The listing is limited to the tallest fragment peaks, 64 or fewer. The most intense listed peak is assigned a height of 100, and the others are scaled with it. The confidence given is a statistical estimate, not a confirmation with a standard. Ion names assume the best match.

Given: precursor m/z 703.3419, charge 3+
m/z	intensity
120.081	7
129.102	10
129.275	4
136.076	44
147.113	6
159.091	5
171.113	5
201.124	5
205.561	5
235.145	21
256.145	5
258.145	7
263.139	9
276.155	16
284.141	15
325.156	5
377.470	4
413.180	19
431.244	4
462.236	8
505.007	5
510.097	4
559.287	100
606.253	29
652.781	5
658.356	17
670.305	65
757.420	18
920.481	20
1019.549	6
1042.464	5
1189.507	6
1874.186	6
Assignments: 147.113 (y1), 276.155 (y2), 462.236 (y3), 559.287 (y4), 658.356 (y5), 757.420 (y6), 920.481 (y7), 1019.549 (y8), 171.113 (b2), 129.102 (y1-H2O), 258.145 (y2-H2O), 201.124 (internal SL), 235.145 (internal VY-CO), 256.145 (internal PW-CO), 263.139 (internal VY), 284.141 (internal PW), 413.180 (internal PWE), 136.076 (imm Y), 159.091 (imm W)
Top candidate: LGQSLDC(+57.02)NAEVYVVPWEK via the M+1 peak
Assignment confidence: moderate, 75%
Close rivals: LGQSLDC(+57.02)N(+0.98)AEVYVVPWEK - very weak, 10%
Protein: Kininogen-1 (KNG1, P01042)
Position in protein: 345-362
Organism: Homo sapiens

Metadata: The sample derives from Homo sapiens. Fragmentation | HCD.